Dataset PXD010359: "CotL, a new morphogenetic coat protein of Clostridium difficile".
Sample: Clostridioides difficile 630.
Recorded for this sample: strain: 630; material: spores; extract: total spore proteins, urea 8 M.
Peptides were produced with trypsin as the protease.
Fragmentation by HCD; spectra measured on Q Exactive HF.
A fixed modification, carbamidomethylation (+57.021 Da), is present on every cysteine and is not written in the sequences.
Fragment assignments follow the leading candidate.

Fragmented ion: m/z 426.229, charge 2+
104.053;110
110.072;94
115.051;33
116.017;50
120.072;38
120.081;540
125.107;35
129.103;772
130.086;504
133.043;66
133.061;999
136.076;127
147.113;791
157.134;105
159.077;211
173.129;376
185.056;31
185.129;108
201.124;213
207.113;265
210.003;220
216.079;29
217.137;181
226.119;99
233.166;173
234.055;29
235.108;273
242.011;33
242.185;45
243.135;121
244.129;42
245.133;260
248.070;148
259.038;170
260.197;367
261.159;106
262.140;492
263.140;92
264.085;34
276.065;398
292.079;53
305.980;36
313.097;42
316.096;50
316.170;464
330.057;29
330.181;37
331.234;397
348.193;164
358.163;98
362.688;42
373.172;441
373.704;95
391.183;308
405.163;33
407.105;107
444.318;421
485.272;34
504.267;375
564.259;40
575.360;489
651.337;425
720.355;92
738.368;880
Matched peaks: {"147.11": "y1", "262.14": "y2", "391.18": "y3", "504.27": "y4", "651.34": "y5", "738.37": "y6", "201.12": "b2", "348.19": "b3", "129.10": "y1-H2O", "130.09": "y1-NH3", "244.13": "y2-H2O", "373.17": "y3-H2O", "720.36": "y6-H2O", "330.18": "b3-H2O", "173.13": "a2", "207.11": "internal SF-CO", "233.17": "internal FL-CO", "235.11": "internal SF", "243.14": "internal LE", "261.16": "internal FL", "358.16": "internal LED", "120.08": "F immonium"}
Possible peptides: {"ISFLEDK": 0.99}
Mods: none
Formula: C39H62N8O13
Theoretical neutral mass: 850.4436 Da
Share of listed intensity explained: 54%
Backbone bonds with an ion: 6 of 6
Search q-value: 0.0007
Species: Clostridioides difficile
Observed mass: 850.443 Da
Stretches of unproven order: none
Further peaks fit a co-eluting peptide: DCMLALK/2 at m/z 425.71, with y2 260.20, b2 276.07, y3 331.23, b3 407.11, y4 444.32, y5 575.36